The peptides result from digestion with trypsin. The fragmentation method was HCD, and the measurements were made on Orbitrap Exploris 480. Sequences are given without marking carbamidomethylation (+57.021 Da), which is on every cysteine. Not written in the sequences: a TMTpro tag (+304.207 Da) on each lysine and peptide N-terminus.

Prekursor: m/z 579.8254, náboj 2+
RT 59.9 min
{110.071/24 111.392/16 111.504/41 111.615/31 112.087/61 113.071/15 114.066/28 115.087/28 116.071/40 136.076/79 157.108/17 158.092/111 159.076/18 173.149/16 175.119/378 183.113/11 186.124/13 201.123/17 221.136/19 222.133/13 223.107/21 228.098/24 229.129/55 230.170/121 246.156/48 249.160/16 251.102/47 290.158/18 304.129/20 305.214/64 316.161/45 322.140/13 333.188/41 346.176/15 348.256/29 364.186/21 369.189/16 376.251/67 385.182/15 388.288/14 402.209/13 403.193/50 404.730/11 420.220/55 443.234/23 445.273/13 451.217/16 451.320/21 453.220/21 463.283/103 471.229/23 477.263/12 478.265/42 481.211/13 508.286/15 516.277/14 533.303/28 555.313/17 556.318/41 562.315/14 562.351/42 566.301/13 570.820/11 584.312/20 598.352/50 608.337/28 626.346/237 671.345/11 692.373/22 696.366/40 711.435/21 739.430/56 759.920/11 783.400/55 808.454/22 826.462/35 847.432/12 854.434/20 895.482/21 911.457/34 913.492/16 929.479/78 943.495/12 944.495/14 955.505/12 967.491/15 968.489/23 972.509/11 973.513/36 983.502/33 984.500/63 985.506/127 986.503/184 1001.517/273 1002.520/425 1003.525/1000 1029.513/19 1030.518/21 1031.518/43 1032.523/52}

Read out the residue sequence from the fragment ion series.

Precursor neutral mass is 1157.636 Da (m/z 579.8254, charge state 2+).

y ladder, read from the C-terminal end, beginning with water plus a proton (19.018):
y1 175.119: +156.101 = R
y2 246.156: +71.037 = A
y3 333.188: +87.032 = S
y4 420.220: +87.032 = S
y5 533.303: +113.083 = L/I
y6 696.366: +163.063 = Y
y7 783.400: +87.034 = S
MH+ exceeds the last y ion by 375.24, corresponding to A with the terminal +304.21

b-ion ladder, read starting at the N-terminus, from a single proton (1.007):
b1 376.251: +375.244 = A with the terminal +304.21
b2 463.283: +87.032 = S
b3 626.346: +163.063 = Y
b4 739.430: +113.084 = L/I
b5 826.462: +87.032 = S
b6 913.492: +87.030 = S
Beyond the last b ion, up to the whole peptide (MH+, less water): 227.14 = tentatively A + R, or L/I + N, or Q + V, order unknown

Match: ASYISSAR, calculated mass 1157.637 Da. Telling L from I takes more than these masses.

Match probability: 0.99
Fragment annotation:
175.12	y1
626.35	b3
158.09	y1-NH3
463.28	b2
136.08	Imm-Y
376.25	b1
305.21	tag ion
112.09	Imm-R-NH3
739.43	b4
420.22	y4
783.40	y7
229.13	y2-NH3
598.35	a3
403.19	y4-NH3
246.16	y2
316.16	y3-NH3
333.19	y3
696.37	y6
826.46	b5
348.26	a1
533.30	y5
608.34	b3-H2O
808.45	b5-H2O
364.19	SYI internal
711.44	a4
895.48	b6-H2O
157.11	y1-H2O
451.22	SYIS internal
913.49	b6
346.18	SYI-H2O internal
516.28	y5-NH3
445.27	b2-H2O
402.21	y4-H2O
570.82	precursor-H2O++